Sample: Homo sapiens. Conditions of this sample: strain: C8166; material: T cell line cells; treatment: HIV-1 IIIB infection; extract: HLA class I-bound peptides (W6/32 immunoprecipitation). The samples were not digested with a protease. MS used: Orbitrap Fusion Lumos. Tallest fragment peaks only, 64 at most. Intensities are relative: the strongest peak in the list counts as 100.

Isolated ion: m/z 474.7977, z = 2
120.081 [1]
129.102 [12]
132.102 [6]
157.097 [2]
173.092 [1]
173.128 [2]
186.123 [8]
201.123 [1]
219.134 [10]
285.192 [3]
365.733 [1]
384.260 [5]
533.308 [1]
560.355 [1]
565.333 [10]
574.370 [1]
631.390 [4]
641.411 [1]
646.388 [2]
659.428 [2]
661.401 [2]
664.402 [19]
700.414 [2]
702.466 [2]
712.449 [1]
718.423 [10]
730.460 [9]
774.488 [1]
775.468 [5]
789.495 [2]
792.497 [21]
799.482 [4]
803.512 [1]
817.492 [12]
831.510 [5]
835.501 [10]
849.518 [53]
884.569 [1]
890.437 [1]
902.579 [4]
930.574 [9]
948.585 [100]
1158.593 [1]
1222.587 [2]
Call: VGKVKFASL
Confidence: 0.99
PTMs: none
Mass error: +0.5 ppm
Backbone bonds with an ion: 7 of 8
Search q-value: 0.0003
Species: Homo sapiens
Measured neutral mass: 947.581 Da
Peak identities: 120.081 Imm-F, 129.102 a2, 132.102 y1, 157.097 b2, 186.123 internal-GK, 201.123 y2-H2O, 219.134 y2, 285.192 b3, 365.733 b7++, 384.260 b4, 565.333 y5, 641.411 b6-H2O, 646.388 y6-H2O, 659.428 b6, 664.402 y6, 702.466 a7, 712.449 b7-H2O, 730.460 b7, 774.488 y7-H2O, 775.468 y7-NH3, 789.495 a8, 792.497 y7, 799.482 b8-H2O, 817.492 b8, 831.510 y8-H2O, 849.518 y8, 948.585 prec